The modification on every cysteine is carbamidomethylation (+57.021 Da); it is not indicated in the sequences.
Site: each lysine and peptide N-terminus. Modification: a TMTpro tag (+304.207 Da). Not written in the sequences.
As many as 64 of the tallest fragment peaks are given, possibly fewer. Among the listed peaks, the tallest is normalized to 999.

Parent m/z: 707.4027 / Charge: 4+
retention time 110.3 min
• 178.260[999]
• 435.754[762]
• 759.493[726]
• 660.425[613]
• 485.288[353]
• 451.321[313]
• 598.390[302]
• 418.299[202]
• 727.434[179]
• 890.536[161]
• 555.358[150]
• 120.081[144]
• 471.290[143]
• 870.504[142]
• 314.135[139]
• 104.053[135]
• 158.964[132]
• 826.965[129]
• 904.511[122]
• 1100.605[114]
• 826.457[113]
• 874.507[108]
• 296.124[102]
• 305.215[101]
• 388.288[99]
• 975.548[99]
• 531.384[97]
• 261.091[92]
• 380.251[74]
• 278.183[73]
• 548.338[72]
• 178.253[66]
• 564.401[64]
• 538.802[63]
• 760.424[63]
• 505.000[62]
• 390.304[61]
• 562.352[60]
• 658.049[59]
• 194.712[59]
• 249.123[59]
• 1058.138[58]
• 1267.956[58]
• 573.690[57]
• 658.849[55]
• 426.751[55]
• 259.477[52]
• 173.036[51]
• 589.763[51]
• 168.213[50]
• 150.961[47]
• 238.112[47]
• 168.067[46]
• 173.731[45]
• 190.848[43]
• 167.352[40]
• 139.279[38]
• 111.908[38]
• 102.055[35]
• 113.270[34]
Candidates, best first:
* LLEVMEGVDKETFEFK	very high
Error: +3.9 ppm
Bonds covered: 12 of 15
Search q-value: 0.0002
Source protein: E3 ubiquitin-protein ligase HECTD3 (Hectd3, Q3U487)
Position in protein: 648-663
Taxon: Mus musculus
Order not shown by the fragments: G7-V8, D9-E11
Assigned peaks:
• 178.260[999] "unknown"
• 435.754[762] "unknown"
• 759.493[726] "b_4"
• 660.425[613] "b_3"
• 485.288[353] "unknown"
• 451.321[313] "y_1"
• 598.390[302] "y_2"
• 418.299[202] "b_1"
• 727.434[179] "y_3"
• 890.536[161] "b_5"
• 555.358[150] "unknown"
• 120.081[144] "immonium F"
• 471.290[143] "unknown"
• 870.504[142] "unknown"
• 314.135[139] "unknown"
• 104.053[135] "immonium M"
• 158.964[132] "unknown"
• 826.965[129] "y_8^2+i"
• 904.511[122] "y_10^2"
• 1100.605[114] "unknown"
• 826.457[113] "y_8^2"
• 874.507[108] "y_4"
• 296.124[102] "unknown"
• 305.215[101] "whole tag"
• 388.288[99] "unknown"
• 975.548[99] "y_5"
• 531.384[97] "b_2"
• 261.091[92] "int ME"
• 380.251[74] "unknown"
• 278.183[73] "unknown"
• 548.338[72] "int DK"
• 178.253[66] "unknown"
• 564.401[64] "unknown"
• 538.802[63] "unknown"
• 760.424[63] "unknown"
• 505.000[62] "unknown"
• 390.304[61] "a_1"
• 562.352[60] "int KE"
• 658.049[59] "unknown"
• 194.712[59] "unknown"
• 249.123[59] "int TF"
• 1058.138[58] "unknown"
• 1267.956[58] "unknown"
• 573.690[57] "unknown"
• 658.849[55] "unknown"
• 426.751[55] "unknown"
• 259.477[52] "unknown"
• 173.036[51] "unknown"
• 589.763[51] "unknown"
• 168.213[50] "unknown"
• 150.961[47] "unknown"
• 238.112[47] "unknown"
• 168.067[46] "unknown"
• 173.731[45] "unknown"
• 190.848[43] "unknown"
• 167.352[40] "unknown"
• 139.279[38] "unknown"
• 111.908[38] "unknown"
• 102.055[35] "immonium E"
• 113.270[34] "unknown"

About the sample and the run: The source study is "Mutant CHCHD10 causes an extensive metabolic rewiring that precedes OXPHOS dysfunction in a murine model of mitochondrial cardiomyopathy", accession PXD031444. Source species: Mus musculus. Conditions of this sample: material: heart. Enzyme: trypsin. Spectra from Orbitrap Fusion Lumos, fragmentation method HCD.